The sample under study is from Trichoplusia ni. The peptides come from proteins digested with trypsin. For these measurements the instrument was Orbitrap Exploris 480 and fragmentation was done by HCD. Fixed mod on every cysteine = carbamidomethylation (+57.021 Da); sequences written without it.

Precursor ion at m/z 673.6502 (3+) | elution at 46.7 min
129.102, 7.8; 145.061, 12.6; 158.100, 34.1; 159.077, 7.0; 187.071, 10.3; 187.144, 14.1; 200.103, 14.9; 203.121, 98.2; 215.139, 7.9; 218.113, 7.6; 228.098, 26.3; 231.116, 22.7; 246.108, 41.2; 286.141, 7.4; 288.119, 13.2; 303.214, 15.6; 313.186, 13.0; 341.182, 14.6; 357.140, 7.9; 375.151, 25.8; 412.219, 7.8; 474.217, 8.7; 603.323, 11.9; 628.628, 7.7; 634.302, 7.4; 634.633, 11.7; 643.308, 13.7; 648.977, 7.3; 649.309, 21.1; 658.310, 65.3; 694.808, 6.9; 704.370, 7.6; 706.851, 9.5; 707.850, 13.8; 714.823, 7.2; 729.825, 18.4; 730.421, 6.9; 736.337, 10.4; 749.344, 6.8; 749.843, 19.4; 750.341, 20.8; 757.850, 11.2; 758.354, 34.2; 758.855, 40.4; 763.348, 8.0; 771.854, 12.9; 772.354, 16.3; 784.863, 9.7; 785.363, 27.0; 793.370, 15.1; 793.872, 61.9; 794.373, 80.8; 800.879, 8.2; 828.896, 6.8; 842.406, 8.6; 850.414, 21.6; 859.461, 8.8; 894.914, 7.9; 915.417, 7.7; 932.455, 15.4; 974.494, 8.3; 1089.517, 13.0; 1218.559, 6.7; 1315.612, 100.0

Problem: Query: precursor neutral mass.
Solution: 2017.929 Da = 3 × (m/z − 1.00728).

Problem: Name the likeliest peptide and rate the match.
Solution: MVSTGEVPEDDEENIRAK, probability 0.99

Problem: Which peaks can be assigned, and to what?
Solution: 1315.612 [y11] | 203.121 [a2] | 658.310 [y11^2] | 246.108 [internal-STG] | 228.098 [internal-STG-H2O] | 375.151 [internal-STGE] | 231.116 [b2] | 649.309 [y11-H2O^2] | 707.850 [y12^2] | 288.119 [internal-TGE] | 1089.517 [y9] | 859.461 [y7] | 974.494 [y8] | 800.879 [y14^2] | 894.914 [y16^2] | 129.102 [y1-H2O] | 286.141 [internal-GEV] | 730.421 [y6] | 1218.559 [y10]

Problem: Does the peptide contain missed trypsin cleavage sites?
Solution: The sequence shows 1: after R16.